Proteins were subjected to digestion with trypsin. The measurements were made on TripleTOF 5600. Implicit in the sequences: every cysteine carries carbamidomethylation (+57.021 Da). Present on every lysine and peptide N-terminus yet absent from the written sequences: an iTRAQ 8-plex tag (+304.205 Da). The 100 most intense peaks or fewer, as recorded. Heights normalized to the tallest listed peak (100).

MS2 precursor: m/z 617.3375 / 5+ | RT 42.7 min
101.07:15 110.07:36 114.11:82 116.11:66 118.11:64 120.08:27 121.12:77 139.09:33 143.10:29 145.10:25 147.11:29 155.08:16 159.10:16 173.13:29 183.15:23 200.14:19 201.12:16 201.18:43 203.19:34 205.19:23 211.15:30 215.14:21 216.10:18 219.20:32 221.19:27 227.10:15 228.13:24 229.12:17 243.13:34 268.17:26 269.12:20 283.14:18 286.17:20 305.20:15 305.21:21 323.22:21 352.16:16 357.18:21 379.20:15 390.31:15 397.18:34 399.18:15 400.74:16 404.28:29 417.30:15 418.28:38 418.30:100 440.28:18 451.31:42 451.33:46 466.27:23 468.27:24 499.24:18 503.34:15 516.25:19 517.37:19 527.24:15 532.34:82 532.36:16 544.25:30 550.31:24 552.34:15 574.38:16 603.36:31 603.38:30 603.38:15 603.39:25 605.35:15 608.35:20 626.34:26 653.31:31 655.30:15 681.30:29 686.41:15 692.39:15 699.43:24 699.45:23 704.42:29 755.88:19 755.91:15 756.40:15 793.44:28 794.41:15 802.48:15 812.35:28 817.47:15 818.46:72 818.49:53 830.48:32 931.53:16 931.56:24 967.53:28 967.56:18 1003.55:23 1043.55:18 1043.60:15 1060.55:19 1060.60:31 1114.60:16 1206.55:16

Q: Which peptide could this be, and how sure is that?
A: LNATNIELATVQPGQNFHMFTK [high]

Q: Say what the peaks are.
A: 418.30 -> b1+, 114.11 -> reporter, 532.34 -> b2+, 121.12 -> reporter, 818.46 -> b5+, 116.11 -> reporter, 118.11 -> reporter, 451.31 -> y1+, 110.07 -> Imm-H, 830.48 -> y4+, 1060.60 -> b7+, 603.38 -> b3+, 704.42 -> b4+, 967.53 -> y5+, 268.17 -> int LAT-H2O, 931.56 -> b6+, 699.43 -> y3+, 357.18 -> int NIE, 305.21 -> intact tag, 286.17 -> int LAT, 755.88 -> y10++, 1043.55 -> b7-NH3+, 1114.60 -> y6+, 686.41 -> b4-H2O+, 390.31 -> a1+

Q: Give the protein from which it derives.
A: Proteasome subunit alpha type (PSMA5, A0ABI7ZSV0), residues 210 to 231.

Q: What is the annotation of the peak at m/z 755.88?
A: The signal at m/z 755.88 is annotated y10++: the last 10 residues (PGQNFHMFTK), charge 2+.

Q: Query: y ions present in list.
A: y1, y3, y4, y5, y6 and y10.